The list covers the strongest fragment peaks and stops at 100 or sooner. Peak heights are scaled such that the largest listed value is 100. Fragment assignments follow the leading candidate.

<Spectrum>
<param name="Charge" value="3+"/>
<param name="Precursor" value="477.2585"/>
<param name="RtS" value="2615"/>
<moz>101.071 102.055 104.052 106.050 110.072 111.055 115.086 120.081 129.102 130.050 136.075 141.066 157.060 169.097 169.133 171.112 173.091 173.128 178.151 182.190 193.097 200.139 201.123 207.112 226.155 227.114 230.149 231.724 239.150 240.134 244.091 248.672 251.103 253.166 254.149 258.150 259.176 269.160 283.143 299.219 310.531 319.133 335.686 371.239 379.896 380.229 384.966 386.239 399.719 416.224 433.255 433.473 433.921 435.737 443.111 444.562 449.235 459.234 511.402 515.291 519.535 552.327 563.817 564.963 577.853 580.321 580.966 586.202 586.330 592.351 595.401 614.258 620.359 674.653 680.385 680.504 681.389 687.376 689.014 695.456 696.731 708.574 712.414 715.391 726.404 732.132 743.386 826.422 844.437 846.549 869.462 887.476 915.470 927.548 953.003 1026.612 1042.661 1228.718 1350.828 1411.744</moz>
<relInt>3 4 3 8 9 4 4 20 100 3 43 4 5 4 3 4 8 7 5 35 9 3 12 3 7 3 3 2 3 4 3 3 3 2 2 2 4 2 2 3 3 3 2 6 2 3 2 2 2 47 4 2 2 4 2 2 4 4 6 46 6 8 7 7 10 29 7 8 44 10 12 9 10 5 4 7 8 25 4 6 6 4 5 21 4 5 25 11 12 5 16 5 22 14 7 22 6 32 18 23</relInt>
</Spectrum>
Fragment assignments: 173.091: y2 +PG, 416.224: y4 +SR, 515.291: y5 +V, 258.150: y5 2+, 586.330: y6 +A, 687.376: y7 +T, 433.255: b3 +LRY, 580.321: b4 +F, 743.386: b5 +Y, 844.437: b6 +T, 915.470: b7 +A, 253.166: b2-NH3, 826.422: b6-H2O, 449.235: b7-H2O 2+, 552.327: a4, 715.391: a5, 887.476: a7, 120.081: imm. F, 136.075: imm. Y
Interpretation: LRYFYTAVSRPG (0.99)
PTMs: none
Precursor error: +1.6 ppm
Bonds covered: 7 of 11
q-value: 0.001
Stretches of unproven order: L1-Y3, S9-R10, P11-G12

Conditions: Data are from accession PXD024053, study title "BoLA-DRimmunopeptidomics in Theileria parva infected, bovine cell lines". Species of origin: Bos taurus. These are peptides measured without any protease digest.